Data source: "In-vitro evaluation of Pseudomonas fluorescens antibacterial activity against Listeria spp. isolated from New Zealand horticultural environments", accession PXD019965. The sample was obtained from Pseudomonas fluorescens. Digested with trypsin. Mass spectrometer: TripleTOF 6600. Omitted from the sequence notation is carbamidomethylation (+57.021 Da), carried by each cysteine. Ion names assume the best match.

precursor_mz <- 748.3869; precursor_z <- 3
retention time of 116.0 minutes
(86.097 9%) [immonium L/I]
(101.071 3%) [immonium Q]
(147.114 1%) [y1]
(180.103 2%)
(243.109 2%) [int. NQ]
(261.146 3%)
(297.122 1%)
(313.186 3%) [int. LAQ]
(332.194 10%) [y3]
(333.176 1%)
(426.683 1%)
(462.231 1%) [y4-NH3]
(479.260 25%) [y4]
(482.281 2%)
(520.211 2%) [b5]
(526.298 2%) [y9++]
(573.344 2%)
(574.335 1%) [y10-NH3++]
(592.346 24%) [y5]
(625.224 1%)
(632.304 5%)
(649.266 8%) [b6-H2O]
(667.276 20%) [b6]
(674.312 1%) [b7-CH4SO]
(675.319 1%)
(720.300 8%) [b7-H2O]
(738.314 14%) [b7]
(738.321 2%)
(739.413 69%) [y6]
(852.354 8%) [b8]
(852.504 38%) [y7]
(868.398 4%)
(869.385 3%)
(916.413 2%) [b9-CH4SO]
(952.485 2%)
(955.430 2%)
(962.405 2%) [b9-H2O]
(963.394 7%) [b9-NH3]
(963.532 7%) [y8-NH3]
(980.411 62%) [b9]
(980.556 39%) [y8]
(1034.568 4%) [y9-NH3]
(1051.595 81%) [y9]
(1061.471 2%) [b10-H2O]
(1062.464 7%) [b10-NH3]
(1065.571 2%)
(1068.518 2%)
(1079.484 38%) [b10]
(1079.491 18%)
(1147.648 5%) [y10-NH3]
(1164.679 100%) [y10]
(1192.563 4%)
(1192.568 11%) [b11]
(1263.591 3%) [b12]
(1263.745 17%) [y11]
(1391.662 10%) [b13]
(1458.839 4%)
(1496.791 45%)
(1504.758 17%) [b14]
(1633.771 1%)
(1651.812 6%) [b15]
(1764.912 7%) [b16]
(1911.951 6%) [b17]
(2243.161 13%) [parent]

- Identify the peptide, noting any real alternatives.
  IM(ox)DGSFANQVLAQIFLFGQK
ID confidence: 0.99

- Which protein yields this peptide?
  Adenosylhomocysteinase (ahcY, Q3K5D7), residues 386 to 405.

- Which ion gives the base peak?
  The m/z 1164.679 peak is y10, meaning the last 10 residues (LAQIFLFGQK), charge 1+.

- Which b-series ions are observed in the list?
  b5, b6, b7, b8, b9, b10, b11, b12, b13, b14, b15, b16 and b17.

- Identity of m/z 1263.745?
  Identity of m/z 1263.745: y11 - the last 11 residues (VLAQIFLFGQK), charge 1+.